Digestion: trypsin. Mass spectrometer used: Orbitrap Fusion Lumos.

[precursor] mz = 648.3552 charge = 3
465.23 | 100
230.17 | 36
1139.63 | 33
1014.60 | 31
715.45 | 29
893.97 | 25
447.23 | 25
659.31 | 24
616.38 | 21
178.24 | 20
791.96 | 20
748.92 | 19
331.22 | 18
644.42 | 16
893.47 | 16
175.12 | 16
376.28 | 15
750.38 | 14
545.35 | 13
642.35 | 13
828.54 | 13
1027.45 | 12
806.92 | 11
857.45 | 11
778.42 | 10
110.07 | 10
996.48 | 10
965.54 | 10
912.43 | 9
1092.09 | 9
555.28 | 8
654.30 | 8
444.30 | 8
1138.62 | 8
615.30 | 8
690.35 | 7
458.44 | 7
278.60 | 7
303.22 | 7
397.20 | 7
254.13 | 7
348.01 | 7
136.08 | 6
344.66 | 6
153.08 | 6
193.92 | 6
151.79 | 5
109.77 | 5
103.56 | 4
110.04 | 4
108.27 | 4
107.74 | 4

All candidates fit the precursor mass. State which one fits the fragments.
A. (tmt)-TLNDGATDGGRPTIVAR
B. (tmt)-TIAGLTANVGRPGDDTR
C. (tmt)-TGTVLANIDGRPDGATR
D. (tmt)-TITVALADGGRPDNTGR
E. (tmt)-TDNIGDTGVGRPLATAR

Choice D ((tmt)-TITVALADGGRPDNTGR). Matches among the b and y ions: 5 for A, 5 for B, 4 for C, 14 for D and 3 for E.

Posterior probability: 99%
Assigned peaks: 175.12 is y1; 230.17 is tag ion; 303.22 is a1; 331.22 is b1; 444.30 is b2; 447.23 is y4; 465.23 is y9(2+); 545.35 is b3; 642.35 is prec-H2O(3+); 644.42 is b4; 659.31 is y6; 715.45 is b5; 748.92 is b13(2+); 750.38 is y15(2+); 806.92 is y16(2+); 828.54 is b6; 912.43 is y9-NH3; 1014.60 is b8; 1027.45 is y10-NH3